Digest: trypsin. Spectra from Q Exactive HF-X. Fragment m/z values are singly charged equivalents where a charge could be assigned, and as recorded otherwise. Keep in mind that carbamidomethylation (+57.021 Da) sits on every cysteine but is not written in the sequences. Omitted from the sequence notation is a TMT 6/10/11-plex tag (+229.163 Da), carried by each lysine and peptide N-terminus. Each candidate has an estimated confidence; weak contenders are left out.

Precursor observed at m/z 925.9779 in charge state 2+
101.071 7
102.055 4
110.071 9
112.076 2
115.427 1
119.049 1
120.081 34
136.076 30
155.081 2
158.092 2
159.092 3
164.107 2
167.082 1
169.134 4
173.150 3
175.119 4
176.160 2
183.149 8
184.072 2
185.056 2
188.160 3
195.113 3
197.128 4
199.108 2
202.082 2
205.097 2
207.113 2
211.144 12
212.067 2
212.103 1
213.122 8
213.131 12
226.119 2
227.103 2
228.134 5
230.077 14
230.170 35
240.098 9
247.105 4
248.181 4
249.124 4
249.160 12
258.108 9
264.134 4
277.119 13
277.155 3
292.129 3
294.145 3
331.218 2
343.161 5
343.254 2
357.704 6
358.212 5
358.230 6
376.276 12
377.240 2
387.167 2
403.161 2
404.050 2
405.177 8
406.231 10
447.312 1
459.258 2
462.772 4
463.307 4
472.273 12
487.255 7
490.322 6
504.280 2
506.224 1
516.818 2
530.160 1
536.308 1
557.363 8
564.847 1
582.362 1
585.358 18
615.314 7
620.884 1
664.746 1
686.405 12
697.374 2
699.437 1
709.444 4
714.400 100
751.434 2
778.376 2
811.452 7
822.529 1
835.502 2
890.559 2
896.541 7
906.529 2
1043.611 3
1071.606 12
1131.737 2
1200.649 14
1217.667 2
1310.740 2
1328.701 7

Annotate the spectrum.
247.105 is y(2) | 358.230 is b(1) | 472.273 is b(2) | 585.358 is b(3) | 714.400 is b(4) | 811.452 is b(5) | 1071.606 is b(7) | 1200.649 is b(8) | 1328.701 is b(9) | 230.077 is y(2)-NH3 | 343.161 is y(3)-NH3 | 506.224 is y(4)-NH3 | 697.374 is b(4)-NH3 | 906.529 is b(6)-H2O | 557.363 is a(3) | 686.405 is a(4) | 1043.611 is a(7) | 183.149 is PL-CO internal | 199.108 is EP-CO internal | 211.144 is PL internal | 227.103 is EP internal | 228.134 is NL internal | 240.098 is EQ-H2O internal | 249.124 is FE-CO internal | 249.160 is YI-CO internal | 258.108 is EQ internal | 264.134 is QY-CO internal | 277.119 is FE internal | 277.155 is YI internal | 292.129 is QY internal | 358.212 is PLF internal | 387.167 is FEQ-H2O internal | 405.177 is FEQ internal | 487.255 is EPLF internal | 615.314 is PLFEQ internal | 778.376 is PLFEQY internal | 101.071 is immonium Q | 102.055 is immonium E | 120.081 is immonium F | 136.076 is immonium Y | 230.170 is intact tag

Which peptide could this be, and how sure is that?
QNLEPLFEQYINN 0.99